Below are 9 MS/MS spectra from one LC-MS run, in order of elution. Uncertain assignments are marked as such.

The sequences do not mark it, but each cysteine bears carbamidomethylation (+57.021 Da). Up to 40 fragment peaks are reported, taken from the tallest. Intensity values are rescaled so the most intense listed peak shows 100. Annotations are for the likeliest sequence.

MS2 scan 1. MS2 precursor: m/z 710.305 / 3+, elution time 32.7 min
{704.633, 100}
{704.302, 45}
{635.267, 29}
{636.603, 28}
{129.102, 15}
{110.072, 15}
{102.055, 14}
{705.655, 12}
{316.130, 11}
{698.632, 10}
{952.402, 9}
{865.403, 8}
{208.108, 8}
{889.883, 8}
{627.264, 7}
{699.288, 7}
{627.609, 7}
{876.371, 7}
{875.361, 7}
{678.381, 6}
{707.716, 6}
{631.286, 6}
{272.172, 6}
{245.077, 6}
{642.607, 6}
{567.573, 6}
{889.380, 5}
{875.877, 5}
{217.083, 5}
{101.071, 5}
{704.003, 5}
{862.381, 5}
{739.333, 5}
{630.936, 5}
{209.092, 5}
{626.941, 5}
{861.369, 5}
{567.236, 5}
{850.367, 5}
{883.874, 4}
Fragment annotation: {"y13++": 883.874, "y14++ +H": 952.402, "y14+++": 635.267, "y2-H2O": 316.130, "y13-NH3++": 875.361, "b2-H2O": 208.108, "b2-NH3": 209.092, "b14-H2O++": 889.380, "b14-NH3++": 889.883, "a1": 101.071, "precursor-H2O+++": 704.302, "precursor-NH3+++": 704.633, "E immonium": 102.055, "H immonium": 110.072}
Peptide candidates: {"QPHQEEEHEQKEEHEW": "60%"}

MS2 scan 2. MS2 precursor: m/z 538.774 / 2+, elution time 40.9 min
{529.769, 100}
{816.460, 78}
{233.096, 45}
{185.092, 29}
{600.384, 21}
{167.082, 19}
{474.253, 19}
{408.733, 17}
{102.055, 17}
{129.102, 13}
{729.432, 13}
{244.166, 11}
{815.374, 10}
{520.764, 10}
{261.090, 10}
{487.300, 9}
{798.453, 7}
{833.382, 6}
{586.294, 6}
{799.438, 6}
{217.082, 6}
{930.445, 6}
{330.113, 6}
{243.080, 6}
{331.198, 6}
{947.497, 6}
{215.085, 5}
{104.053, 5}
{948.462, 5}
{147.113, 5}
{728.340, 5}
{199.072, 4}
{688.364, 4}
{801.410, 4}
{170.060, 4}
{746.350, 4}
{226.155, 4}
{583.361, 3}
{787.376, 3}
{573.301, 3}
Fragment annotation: {"y1 +K": 147.113, "y2 +P": 244.166, "y3 +S": 331.198, "y4 +R": 487.300, "y5 +L": 600.384, "y6 +E": 729.432, "y7 +S": 816.460, "y7++": 408.733, "y8 +M": 947.497, "y8++": 474.253, "b2 +EM": 261.090, "b6": 746.350, "b7 +S": 833.382, "b8 +P": 930.445, "y1-H2O": 129.102, "y2-H2O": 226.155, "y5-NH3": 583.361, "y7-H2O": 798.453, "y7-NH3": 799.438, "b2-H2O": 243.080, "b3-H2O": 330.113, "b6-H2O": 728.340, "b7-H2O": 815.374, "a1": 102.055, "a2": 233.096, "precursor-H2O++": 529.769, "SP-H2O internal": 167.082, "SP internal": 185.092, "SE-H2O internal": 199.072, "SE internal": 217.082, "M immonium": 104.053}
Peptide candidates: {"EMSELRSPK": "99%"}
Calculated mass: 1075.5332 Da | Bonds covered: 8 of 8 | Residues the ladder does not order: none

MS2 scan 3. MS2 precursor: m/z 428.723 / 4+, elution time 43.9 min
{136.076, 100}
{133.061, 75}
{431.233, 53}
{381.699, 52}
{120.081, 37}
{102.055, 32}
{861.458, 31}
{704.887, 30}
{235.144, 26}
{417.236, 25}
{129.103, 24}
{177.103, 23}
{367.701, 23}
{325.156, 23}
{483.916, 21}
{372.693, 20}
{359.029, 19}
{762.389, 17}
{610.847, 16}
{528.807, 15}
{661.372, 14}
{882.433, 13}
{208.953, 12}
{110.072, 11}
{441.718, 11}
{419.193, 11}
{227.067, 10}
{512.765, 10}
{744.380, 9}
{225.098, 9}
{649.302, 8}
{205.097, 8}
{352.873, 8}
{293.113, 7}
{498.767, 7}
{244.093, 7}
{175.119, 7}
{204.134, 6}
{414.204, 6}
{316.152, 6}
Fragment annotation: none made
Peptide candidates: not identified

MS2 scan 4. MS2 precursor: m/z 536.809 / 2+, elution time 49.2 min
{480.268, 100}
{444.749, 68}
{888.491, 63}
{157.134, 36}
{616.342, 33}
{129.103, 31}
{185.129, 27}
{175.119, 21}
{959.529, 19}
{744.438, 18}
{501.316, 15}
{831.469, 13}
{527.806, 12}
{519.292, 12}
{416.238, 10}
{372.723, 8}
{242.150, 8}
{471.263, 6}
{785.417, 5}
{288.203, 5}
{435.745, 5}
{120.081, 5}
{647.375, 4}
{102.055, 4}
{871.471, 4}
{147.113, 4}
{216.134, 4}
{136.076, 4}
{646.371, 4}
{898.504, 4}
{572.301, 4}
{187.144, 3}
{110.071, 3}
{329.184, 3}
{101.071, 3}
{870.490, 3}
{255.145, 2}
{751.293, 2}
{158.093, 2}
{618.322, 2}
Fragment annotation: {"y1 +R": 175.119, "y2 +I": 288.203, "y4 +NV": 501.316, "y5 +D": 616.342, "y6 +K": 744.438, "y6++": 372.723, "y7 +S": 831.469, "y7++": 416.238, "y8 +G": 888.491, "y8++": 444.749, "y9 +A": 959.529, "y9++": 480.268, "b2 +LA": 185.129, "b3 +G": 242.150, "b4 +S": 329.184, "b6 +KD": 572.301, "b8 +NV": 785.417, "b9 +I": 898.504, "y1-NH3": 158.093, "y8-NH3": 871.471, "y8-H2O++": 435.745, "y9-H2O++": 471.263, "a2": 157.134, "precursor-H2O++": 527.806, "SK internal": 216.134}
Peptide candidates: {"LAGSKDNVIR": "99%"}
Calculated mass: 1071.6037 Da | Bonds covered: 8 of 9 | Residues the ladder does not order: N7-V8

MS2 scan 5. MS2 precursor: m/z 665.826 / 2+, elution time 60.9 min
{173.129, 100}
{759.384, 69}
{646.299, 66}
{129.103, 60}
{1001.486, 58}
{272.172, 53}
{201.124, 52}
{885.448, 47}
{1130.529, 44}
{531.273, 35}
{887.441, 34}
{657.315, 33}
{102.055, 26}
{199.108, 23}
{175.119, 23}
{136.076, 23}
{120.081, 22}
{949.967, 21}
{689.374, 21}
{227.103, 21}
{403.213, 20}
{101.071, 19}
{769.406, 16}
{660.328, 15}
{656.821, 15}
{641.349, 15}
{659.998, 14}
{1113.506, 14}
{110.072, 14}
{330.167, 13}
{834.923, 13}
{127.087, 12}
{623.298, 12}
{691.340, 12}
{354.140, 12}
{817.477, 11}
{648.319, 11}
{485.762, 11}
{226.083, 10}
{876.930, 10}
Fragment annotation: {"y1 +R": 175.119, "y5": 689.374, "y6 +K": 817.477, "y8++ +DE": 531.273, "a2": 127.087, "precursor-H2O++": 656.821, "precursor-NH3++": 657.315, "Q immonium": 101.071, "E immonium": 102.055}
Peptide candidates: {"GPDDEKSWLQR": "70%"}

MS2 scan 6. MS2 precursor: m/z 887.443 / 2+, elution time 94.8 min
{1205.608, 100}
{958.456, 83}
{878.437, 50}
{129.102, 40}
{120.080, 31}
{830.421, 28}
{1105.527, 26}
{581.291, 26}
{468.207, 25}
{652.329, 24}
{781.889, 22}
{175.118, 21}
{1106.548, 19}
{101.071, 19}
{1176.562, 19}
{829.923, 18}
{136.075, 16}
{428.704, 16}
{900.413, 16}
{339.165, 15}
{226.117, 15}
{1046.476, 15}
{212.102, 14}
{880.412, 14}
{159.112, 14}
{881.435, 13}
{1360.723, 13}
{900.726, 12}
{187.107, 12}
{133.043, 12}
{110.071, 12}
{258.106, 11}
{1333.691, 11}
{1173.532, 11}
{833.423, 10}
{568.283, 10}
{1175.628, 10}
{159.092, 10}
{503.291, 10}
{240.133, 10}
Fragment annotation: {"y1 +R": 175.118, "y9": 958.456, "y10 +F": 1105.527, "y11 +A": 1176.562, "b3-NH3": 339.165, "b4-NH3": 468.207, "b5-NH3": 581.291, "b6-NH3": 652.329, "a1": 101.071, "precursor-H2O++": 878.437, "F immonium": 120.080}
Peptide candidates: {"QVQELAFPGSAQDVER": "90%"}
Calculated mass: 1772.8693 Da | Bonds covered: 4 of 15 | Residues the ladder does not order: Q1-L5, P8-E15

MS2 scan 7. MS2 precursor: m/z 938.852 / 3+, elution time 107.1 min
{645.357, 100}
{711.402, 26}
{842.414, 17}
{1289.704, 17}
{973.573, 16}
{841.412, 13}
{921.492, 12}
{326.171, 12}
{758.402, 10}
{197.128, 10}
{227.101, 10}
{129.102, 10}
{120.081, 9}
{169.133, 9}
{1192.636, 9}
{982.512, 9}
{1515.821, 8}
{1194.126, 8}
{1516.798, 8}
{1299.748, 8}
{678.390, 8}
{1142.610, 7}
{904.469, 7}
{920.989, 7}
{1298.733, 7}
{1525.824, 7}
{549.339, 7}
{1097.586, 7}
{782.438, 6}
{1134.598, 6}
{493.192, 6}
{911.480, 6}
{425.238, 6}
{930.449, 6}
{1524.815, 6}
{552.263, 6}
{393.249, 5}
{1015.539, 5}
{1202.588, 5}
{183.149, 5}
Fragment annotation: {"y6": 711.402, "y7 +A": 782.438, "y8 +E": 911.480, "y9 +A": 982.512, "y11 +PL": 1192.636, "y12 +P": 1289.704, "y12++": 645.357, "y14 +PE": 1515.821, "y14++": 758.402, "y17++ +PVE": 920.989, "b3 +VEP": 326.171, "b4 +V": 425.238, "b10": 973.573, "b13 +PVE": 1298.733, "b15 +PE": 1524.815, "y1-H2O": 129.102, "PV-CO internal": 169.133, "PV internal": 197.128, "EP internal": 227.101, "PVPV internal": 393.249, "PVPALA internal": 549.339, "PVEPE internal": 552.263, "y17++ isotope": 921.492, "b15 isotope": 1525.824}
Peptide candidates: {"VEPVPVPALAPVEPEPPLAEAPPLEQK picked at isotope +1": "75%"}

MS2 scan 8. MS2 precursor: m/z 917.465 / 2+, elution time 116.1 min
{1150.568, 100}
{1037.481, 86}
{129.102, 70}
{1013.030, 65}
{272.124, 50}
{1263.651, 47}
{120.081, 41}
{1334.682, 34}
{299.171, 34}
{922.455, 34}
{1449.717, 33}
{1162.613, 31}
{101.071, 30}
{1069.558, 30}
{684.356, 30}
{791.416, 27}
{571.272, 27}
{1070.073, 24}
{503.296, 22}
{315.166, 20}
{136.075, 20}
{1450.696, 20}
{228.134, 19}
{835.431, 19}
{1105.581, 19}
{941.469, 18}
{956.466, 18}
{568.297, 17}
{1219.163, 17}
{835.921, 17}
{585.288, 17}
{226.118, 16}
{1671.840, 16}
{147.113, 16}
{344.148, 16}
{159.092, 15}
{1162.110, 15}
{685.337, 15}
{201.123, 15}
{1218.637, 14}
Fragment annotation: none made
Peptide candidates: unassigned

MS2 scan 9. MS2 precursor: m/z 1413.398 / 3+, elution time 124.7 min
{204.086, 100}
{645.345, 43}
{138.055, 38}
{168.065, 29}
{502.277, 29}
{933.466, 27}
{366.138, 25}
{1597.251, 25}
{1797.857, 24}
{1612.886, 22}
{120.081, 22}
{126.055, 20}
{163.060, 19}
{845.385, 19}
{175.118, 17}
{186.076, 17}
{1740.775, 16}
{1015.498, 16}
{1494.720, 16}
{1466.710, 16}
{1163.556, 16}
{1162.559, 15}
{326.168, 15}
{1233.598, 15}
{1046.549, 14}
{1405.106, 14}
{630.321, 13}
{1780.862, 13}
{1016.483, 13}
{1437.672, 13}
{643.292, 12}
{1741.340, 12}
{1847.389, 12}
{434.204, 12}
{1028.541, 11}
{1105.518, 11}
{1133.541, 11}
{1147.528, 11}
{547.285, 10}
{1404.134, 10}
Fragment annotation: none made
Peptide candidates: unknown

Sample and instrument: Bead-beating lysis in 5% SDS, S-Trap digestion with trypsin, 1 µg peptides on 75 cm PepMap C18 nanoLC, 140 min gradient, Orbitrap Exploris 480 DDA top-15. The digestion used trypsin. Note that the data were acquired on Orbitrap Exploris 480 with HCD fragmentation.